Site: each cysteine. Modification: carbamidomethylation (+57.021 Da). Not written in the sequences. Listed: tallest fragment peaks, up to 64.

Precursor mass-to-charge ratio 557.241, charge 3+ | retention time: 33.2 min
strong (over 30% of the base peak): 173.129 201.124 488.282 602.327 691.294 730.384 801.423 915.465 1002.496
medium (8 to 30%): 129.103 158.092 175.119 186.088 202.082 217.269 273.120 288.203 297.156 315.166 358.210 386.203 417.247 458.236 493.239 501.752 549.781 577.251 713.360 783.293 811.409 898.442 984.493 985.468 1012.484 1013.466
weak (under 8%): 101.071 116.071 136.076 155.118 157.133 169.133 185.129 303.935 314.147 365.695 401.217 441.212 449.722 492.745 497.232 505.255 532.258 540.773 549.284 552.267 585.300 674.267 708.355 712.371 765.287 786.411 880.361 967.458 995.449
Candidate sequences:
1) SKYCEDPVNCNQR	90%
Formula: C66H104N22O25S2
Monoisotopic mass: 1668.6984 Da
Intensity explained: 11%
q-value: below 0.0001
Source protein: Isoform 2 of E3 ubiquitin-protein ligase makorin-1 (Mkrn1, Q9QXP6-2)
Neutral mass: 1668.701 Da
Matched peaks: 101.071 (immonium Q) | 136.076 (immonium Y) | 158.092 (y1-NH3+) | 175.119 (y1+) | 577.251 (y4+) | 674.267 (y5-NH3+) | 691.294 (y5+) | 765.287 (b6-H2O+) | 783.293 (b6+)

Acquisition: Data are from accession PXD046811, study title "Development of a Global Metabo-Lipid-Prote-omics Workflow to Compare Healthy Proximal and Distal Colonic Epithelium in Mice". Sample from Mus musculus. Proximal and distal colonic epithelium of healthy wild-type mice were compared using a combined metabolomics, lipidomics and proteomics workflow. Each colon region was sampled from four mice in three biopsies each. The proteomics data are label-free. Conditions of this sample: genotype: wild type; health: healthy. Digest: trypsin. Precursors were fragmented using HCD; instrument: Q Exactive HF-X.